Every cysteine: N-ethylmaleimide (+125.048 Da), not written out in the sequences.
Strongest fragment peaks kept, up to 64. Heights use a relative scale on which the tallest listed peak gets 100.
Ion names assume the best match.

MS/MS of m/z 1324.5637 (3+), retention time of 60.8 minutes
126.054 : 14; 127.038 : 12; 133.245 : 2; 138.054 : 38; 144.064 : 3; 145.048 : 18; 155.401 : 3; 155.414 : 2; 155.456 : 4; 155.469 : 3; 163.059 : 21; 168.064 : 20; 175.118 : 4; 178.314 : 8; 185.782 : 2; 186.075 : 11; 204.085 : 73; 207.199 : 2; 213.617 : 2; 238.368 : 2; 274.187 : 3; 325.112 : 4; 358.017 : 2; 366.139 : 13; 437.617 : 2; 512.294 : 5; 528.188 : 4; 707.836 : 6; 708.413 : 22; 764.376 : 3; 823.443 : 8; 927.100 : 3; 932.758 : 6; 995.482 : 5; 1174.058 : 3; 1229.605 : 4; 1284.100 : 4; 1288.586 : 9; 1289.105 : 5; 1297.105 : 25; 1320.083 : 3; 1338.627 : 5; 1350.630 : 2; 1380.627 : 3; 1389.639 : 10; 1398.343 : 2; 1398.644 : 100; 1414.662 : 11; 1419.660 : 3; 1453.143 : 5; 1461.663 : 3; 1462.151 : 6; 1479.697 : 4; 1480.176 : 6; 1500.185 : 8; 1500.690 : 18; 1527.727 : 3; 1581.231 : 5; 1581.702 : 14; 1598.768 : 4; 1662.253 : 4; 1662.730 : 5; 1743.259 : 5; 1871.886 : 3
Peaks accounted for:
138.054 ox HexNAc fragment
144.064 ox HexNAc fragment
168.064 ox HexNAc-2H2O
175.118 y1
186.075 ox HexNAc-H2O
204.085 ox HexNAc
274.187 y2
366.139 ox HexHexNAc
512.294 y4
528.188 ox Hex2HexNAc
707.836 y13++
708.413 y6
764.376 y14++
823.443 y7
932.758 Y1+++
995.482 y9
1174.058 y22-NH3++
1229.605 y11
1297.105 Y0++
1398.644 Y1++
1414.662 y13
1500.185 Y2++
1500.690 Y2++ isotope
1527.727 y14
1581.231 Y3++
1581.702 b16-NH3
1598.768 y15
1662.253 Y4++
1743.259 Y5++
1871.886 y17
Proposed sequence: GTAGYGN[Glycan:HexNAc2Hex6]TSWAIGQSFGDDPVHTVR, probability 0.90
Elemental formula: C165H251N35O78; Calculated monoisotopic mass: 3970.6750 Da; Precursor error: -1.4 ppm; Share of listed intensity explained: 70%; Measured neutral mass: 3970.669 Da

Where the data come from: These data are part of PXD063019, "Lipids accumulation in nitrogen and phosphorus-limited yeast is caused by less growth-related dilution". Species listed for the study: Yarrowia lipolytica and Rhodotorula toruloides. Experimental condition: strain: IFO0880; material: cells; method: label-free data-dependent acquisition, Orbitrap Fusion Lumos. Digest: trypsin. Fragmentation: HCD.